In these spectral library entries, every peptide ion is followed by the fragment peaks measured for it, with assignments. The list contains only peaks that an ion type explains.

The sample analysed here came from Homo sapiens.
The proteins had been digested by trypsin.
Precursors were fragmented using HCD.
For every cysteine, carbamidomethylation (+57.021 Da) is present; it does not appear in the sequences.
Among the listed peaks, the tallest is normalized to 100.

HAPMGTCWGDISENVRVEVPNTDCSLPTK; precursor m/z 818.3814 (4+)
- 289.13|10% (b6-H2O²⁺)
- 345.21|81% (y3)
- 428.18|19% (internal PNTD)
- 437.20|24% (b4)
- 458.30|9% (y4)
- 494.22|6% (b5)
- 545.33|7% (y5)
- 548.21|6% (b10-H2O²⁺)
- 557.76|12% (y10-H2O²⁺)
- 566.77|54% (y10²⁺)
- 577.25|23% (b6-H2O)
- 595.27|27% (b6)
- 705.36|29% (y6)
- 737.29|17% (b7-H2O)
- 755.30|82% (b7)
- 820.38|20% (y7)
- 914.97|13% (y16²⁺)
- 915.47|21% (y16²⁺ isotope)
- 921.43|24% (y8)
- 941.38|13% (b8)
- 979.48|20% (y17²⁺)
- 1013.99|13% (y18-H2O²⁺)
- 1020.45|37% (b18²⁺)
- 1023.00|82% (y18²⁺)
- 1035.47|22% (y9)
- 1070.00|35% (b19²⁺)
- 1079.54|19% (y19²⁺)
- 1113.42|71% (b10)
- 1132.53|100% (y10)
- 1137.07|20% (y20²⁺)
- 1165.57|45% (y21²⁺)
- 1231.59|15% (y11)
- 1258.62|14% (y22²⁺)
Chance of being right: 99%

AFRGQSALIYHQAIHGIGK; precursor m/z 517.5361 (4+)
- 147.11|73% (y1)
- 191.12|23% (a2)
- 204.13|36% (y2)
- 374.24|36% (y4)
- 480.77|63% (y9²⁺)
- 511.30|39% (y5)
- 562.31|48% (y10²⁺)
- 618.85|44% (y11²⁺)
- 629.32|22% (b6-H2O)
- 630.31|35% (b6-NH3)
- 647.33|49% (b6)
- 675.39|42% (y12²⁺)
- 690.37|35% (a7)
- 695.43|28% (y7)
- 718.36|100% (b7)
- 722.38|22% (b13²⁺)
- 806.46|32% (y8-NH3)
- 823.48|47% (y8)
- 831.45|93% (b8)
- 960.53|28% (y9)
Chance of being right: 99%

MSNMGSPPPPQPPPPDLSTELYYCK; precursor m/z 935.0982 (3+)
- 195.11|10% (internal PP)
- 226.12|6% (internal PQ)
- 307.14|26% (y2)
- 323.17|15% (internal PPQ)
- 333.12|11% (b3)
- 420.22|19% (internal PPPQ)
- 470.21|19% (y3)
- 504.25|4% (internal PPPPD)
- 517.28|88% (internal PPPPQ)
- 591.19|4% (b6-NH3)
- 608.22|4% (b6)
- 633.27|11% (y4)
- 687.25|5% (b7-H2O)
- 705.27|5% (b7)
- 743.35|36% (y12²⁺)
- 791.87|35% (y13²⁺)
- 840.40|100% (y14²⁺)
- 875.39|5% (y6)
- 1001.48|11% (y17²⁺)
- 1001.99|15% (y17²⁺ isotope)
- 1063.48|11% (y8)
- 1096.49|4% (a11)
- 1097.49|5% (a11 isotope)
- 1098.53|20% (y19²⁺)
- 1106.46|9% (b11-H2O)
- 1107.47|11% (b11-NH3)
- 1124.49|38% (b11)
- 1176.56|10% (y9)
- 1177.56|11% (y9 isotope)
- 1291.60|6% (y10)
- 1388.66|27% (y11)
- 1485.69|49% (y12)
- 1582.76|27% (y13)
- 1679.80|28% (y14)
Chance of being right: 99%